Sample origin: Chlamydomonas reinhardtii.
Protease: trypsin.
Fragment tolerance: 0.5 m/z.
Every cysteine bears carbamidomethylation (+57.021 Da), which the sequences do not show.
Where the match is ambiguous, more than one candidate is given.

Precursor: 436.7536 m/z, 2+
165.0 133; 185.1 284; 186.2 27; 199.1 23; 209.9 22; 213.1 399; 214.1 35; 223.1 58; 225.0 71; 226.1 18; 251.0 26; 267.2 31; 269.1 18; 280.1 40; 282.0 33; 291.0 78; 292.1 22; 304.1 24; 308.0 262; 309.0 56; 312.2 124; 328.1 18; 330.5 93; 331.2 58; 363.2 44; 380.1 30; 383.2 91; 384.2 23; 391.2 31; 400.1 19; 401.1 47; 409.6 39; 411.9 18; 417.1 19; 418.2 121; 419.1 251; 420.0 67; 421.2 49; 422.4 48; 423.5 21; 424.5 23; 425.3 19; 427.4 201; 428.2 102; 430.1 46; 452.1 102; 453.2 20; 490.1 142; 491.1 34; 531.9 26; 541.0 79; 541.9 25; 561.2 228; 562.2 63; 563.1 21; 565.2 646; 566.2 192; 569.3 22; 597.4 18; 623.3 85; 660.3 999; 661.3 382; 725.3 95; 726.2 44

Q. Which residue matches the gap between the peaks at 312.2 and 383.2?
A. Delta = 71.0; match: alanine (A) (residue mass 71.0).

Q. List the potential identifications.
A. LVVAWER (near certain, 99%)

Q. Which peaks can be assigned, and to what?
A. 660.3: y5, 213.1: b2, 661.3: y5 13C, 185.1: a2, 561.2: y4, 490.1: y3, 312.2: b3, 383.2: b4, 562.2: y4 13C, 491.1: y3 13C, 304.1: y2, 384.2: b4 13C, 569.3: b5

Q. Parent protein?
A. Non-specific serine/threonine protein kinase (CHLRE_02g088750v5, A0A2K3E138), residues 2617 to 2623.

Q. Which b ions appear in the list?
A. b2, b3, b4 and b5.

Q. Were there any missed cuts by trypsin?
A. The peptide contains none.

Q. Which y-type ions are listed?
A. y2, y3, y4 and y5.